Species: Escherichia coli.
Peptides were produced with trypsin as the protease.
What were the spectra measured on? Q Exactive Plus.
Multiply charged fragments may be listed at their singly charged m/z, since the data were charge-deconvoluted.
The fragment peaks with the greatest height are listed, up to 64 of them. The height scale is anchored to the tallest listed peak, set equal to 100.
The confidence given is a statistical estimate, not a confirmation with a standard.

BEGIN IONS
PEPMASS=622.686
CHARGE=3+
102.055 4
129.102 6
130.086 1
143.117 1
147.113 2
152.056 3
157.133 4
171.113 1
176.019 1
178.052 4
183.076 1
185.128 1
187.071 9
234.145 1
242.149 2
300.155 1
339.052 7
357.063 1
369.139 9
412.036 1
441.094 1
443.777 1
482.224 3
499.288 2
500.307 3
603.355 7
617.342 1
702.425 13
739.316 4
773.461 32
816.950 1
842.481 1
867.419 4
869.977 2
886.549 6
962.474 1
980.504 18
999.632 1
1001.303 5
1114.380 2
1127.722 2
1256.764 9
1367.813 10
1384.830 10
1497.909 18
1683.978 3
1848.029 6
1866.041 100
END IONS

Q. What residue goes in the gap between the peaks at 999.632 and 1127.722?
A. The spacing comes out at 128.090. That corresponds to lysine (K), residue mass 128.095.

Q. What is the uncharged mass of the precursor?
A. Using (m/z − 1.00728) × 3, the mass is 1865.036 Da.

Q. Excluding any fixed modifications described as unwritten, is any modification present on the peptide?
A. Yes: cyclisation to pyroglutamate on the N-terminus.

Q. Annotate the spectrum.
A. 147.113 y1 | 234.145 y2 | 603.355 y5 | 702.425 y6 | 773.461 y7 | 886.549 y8 | 443.777 y8++ | 999.632 y9 | 1127.722 y10 | 1256.764 y11 | 1384.830 y12 | 1497.909 y13 | 1683.978 y15 | 183.076 b2 | 369.139 b4 | 482.224 b5 | 867.419 b8 | 980.504 b9 | 816.950 b15++ | 129.102 y1-H2O | 130.086 y1-NH3 | 1866.041 p | 143.117 int AV-CO | 157.133 int IA-CO | 171.113 int AV | 185.128 int IA | 187.071 int GE | 242.149 int LQ | 300.155 int GEL | 499.288 int LQEK | 102.055 imm E

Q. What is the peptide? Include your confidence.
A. (pyro)-QAGELQEKLIAVNRVSK, 0.99

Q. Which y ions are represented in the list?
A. y1, y2, y5, y6, y7, y8, y9, y10, y11, y12, y13 and y15.

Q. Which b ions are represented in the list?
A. b2, b4, b5, b8, b9 and b15.

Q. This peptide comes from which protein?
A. Small ribosomal subunit protein uS5 (rpsE, P0A7W3), residues 7 to 23.